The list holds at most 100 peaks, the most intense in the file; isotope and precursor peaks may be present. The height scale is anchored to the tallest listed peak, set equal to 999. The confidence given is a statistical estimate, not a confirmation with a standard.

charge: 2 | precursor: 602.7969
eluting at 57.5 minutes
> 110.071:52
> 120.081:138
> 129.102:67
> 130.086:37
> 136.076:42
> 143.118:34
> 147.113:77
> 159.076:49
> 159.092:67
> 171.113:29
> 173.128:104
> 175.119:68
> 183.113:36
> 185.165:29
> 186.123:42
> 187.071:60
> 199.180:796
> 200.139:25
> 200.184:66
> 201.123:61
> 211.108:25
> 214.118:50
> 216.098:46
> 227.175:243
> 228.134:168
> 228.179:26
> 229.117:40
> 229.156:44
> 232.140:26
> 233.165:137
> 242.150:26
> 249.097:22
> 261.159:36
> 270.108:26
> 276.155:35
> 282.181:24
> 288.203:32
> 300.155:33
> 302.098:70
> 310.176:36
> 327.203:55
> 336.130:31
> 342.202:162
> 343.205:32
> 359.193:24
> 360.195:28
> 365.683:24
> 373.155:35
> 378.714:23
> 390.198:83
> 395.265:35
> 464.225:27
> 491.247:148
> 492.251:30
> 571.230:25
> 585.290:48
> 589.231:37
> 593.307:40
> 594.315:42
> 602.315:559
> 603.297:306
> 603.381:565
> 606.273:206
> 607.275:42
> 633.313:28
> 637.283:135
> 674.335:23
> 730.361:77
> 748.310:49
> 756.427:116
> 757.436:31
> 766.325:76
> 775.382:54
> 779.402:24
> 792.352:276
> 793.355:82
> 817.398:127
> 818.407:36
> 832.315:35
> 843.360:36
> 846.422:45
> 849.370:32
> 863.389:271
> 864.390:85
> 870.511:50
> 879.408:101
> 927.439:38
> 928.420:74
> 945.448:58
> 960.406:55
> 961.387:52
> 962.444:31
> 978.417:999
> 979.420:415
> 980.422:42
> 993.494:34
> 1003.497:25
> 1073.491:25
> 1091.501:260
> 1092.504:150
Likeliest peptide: ILDAWDTNEK
How sure: 0.99
Other possibilities: none found
Calculated mass: 1203.5772 Da; Mass error: +1.7 ppm; Share of listed intensity explained: 53%; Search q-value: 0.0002; Neutral mass: 1203.579 Da
Peak identities:
- 129.102: y1-H2O
- 130.086: y1-NH3
- 147.113: y1
- 159.076: int. DA-CO
- 159.092: imm(W)
- 187.071: int. DA
- 199.180: a2
- 200.184: a2+i
- 201.123: int. LD-CO
- 216.098: int. TN
- 227.175: b2
- 228.179: b2+i
- 229.117: int. LD
- 276.155: y2
- 300.155: int. LDA
- 342.202: b3
- 343.205: b3+i
- 390.198: y3
- 491.247: y4
- 492.251: y4+i
- 606.273: y5
- 607.275: y5+i
- 792.352: y6
- 793.355: y6+i
- 863.389: y7
- 864.390: y7+i
- 960.406: y8-H2O
- 961.387: y8-NH3
- 978.417: y8
- 979.420: y8+i
- 980.422: y8+2i
- 1073.491: y9-H2O
- 1091.501: y9
- 1092.504: y9+i

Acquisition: The sample was prepared from Rattus norvegicus. Sample conditions: strain: BXH6 recombinant inbred; material: liver; genotype: wild type. enzyme=trypsin. MS instrument: Orbitrap Exploris 480 | fragmentation: HCD.